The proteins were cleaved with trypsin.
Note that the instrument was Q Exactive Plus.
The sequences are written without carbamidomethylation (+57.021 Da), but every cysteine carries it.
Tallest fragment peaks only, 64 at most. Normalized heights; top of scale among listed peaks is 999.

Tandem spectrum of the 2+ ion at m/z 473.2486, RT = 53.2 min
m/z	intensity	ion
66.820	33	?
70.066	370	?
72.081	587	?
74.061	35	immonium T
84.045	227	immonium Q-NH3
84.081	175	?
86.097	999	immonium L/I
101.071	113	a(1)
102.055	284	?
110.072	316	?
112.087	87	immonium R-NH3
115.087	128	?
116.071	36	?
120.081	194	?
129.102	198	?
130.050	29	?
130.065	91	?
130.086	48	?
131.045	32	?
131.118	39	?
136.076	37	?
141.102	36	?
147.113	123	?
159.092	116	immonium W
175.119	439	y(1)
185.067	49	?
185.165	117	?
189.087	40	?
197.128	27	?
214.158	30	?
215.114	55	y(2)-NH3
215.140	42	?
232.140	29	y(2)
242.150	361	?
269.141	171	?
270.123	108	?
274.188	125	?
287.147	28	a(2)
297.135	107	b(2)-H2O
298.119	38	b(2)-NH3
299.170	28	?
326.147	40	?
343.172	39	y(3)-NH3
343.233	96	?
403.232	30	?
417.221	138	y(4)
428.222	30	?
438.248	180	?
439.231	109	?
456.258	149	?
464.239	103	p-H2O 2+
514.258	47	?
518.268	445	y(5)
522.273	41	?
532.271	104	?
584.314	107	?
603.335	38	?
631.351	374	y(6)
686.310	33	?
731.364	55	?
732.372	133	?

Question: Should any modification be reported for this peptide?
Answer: No, none.

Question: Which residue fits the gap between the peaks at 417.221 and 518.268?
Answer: Peak-to-peak difference 101.047; matches threonine (T), residue mass 101.048.

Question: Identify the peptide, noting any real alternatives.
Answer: QWLTGQGR, probability 98%

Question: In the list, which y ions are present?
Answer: y1, y2, y4, y5 and y6.

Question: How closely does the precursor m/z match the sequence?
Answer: The calculated value is m/z 473.2487, and the resulting error is -0.2 ppm.

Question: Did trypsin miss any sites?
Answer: It has none.